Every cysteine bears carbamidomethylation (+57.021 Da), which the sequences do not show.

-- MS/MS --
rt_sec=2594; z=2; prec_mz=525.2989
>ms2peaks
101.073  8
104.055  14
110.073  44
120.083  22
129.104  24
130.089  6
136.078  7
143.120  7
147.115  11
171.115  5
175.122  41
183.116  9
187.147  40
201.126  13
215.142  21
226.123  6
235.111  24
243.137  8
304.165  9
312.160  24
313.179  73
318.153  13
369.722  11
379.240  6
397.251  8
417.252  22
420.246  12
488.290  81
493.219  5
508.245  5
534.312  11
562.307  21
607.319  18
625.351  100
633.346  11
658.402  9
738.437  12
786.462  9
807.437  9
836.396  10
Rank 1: (-17.03)-QVTIHALER - 0.99
Calculated mass: 1048.5665 Da
Mass error: +15.9 ppm
Share of listed intensity explained: 72%
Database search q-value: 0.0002
Protein match: tRNA pseudouridine synthase B (truB, A0A2X0QRZ1)
Location: 144-152
Species: Brochothrix thermosphacta
Interpreted peaks:
imm. Q	101.073
imm. H	110.073
y1+	175.122
a2+	183.116
internal TI-CO	187.147
internal VT	201.126
internal TI	215.142
internal LE	243.137
y2+	304.165
b3+	312.160
y5++	313.179
y6++	369.722
y3+	417.252
y7++	420.246
y4+	488.290
a5+	534.312
b5+	562.307
y5+	625.351
b6+	633.346
y6+	738.437

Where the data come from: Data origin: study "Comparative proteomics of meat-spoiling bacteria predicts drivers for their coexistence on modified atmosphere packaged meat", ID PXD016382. The sample: material: bacterial cells; medium: meat simulation medium; time: exponential growth phase. Protein cleavage by trypsin. Acquisition details: instrument Q Exactive HF-X, fragmentation HCD.